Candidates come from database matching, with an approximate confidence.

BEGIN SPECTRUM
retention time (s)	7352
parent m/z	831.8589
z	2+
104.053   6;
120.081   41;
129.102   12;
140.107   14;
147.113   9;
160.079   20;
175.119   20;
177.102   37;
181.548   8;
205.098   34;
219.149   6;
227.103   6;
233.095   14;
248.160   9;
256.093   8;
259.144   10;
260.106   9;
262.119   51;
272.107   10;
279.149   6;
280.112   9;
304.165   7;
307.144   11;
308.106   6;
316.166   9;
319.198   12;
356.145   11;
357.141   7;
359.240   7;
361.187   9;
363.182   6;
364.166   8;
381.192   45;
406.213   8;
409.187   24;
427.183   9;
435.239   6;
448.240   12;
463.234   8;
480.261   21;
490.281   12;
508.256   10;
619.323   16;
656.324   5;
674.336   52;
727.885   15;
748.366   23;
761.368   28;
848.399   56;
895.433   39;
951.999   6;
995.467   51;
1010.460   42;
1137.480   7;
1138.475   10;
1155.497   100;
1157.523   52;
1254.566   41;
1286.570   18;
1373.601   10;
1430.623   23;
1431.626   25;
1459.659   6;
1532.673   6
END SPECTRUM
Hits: {"MTGSEFDFEEMK(prop)R": 0.90}
Calculated mass: 1661.7065 Da; Intensity explained: 36%; Bond coverage: 11 of 12; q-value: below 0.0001; Protein match: Rab GDP dissociation inhibitor beta (GDI2, P50395); Residues: 424-436; Organism: Homo sapiens
Fragment annotation:
  104.05 imm(M)
  120.08 imm(F)
  175.12 y1
  205.10 a2
  233.10 b2
  262.12 a3
  272.11 b3-H2O
  359.24 y2
  490.28 y3
  619.32 y4
  748.37 y5
  895.43 y6
  1010.46 y7
  1157.52 y8
  1286.57 y9
  1373.60 y10
  1430.62 y11
  1431.63 y11 isotope

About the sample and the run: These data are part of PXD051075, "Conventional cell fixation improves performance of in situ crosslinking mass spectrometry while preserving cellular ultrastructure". The study covers Escherichia coli and Homo sapiens. Experimental condition: strain: A549; material: cells; treatment: 4% formaldehyde fixation; dose: 1 mM labeling reagent; time: 30 min labeling; medium: Ham's F-12K with 10% FBS. The protein sample was treated with trypsin for digestion. The measurements used Orbitrap Eclipse as the mass spectrometer and HCD for fragmentation.